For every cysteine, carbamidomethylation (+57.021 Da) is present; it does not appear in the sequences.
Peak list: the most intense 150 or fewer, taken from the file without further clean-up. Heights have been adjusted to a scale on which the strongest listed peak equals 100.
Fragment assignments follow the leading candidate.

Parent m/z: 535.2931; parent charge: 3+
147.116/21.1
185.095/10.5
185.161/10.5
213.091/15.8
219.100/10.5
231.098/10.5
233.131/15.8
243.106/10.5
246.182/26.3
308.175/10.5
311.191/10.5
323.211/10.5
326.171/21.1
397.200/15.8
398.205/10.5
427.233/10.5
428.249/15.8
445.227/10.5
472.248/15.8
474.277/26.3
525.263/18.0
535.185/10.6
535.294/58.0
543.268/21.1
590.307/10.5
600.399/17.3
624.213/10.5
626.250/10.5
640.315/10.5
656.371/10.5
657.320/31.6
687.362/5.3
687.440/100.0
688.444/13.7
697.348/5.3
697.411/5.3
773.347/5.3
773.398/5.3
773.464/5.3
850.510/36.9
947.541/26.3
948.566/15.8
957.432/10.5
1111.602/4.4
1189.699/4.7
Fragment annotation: 213.091 [b2-H2O], 231.098 [b2], 243.106 [internal-GAN], 246.182 [y2], 326.171 [b3-H2O], 472.248 [b5], 474.277 [y8^2], 525.263 [b6-H2O], 535.294 [prec^3], 543.268 [b6], 600.399 [y5], 657.320 [b7], 687.440 [y6], 688.444 [y6+i], 850.510 [y7], 947.541 [y8]
Shortlist:
#1 ETLAGANPYSIQLVK 99%
Mods: none
Elemental formula: C72H118N18O23
Precursor error: -2.6 ppm
Cleavages seen: 8 of 14
Measured neutral mass: 1602.857 Da

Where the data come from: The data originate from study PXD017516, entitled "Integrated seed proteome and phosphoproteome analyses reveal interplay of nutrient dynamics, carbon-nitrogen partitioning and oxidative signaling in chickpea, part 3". The sample was prepared from Cicer arietinum. Enzyme used for proteolysis: trypsin. MS used: TripleTOF 6600.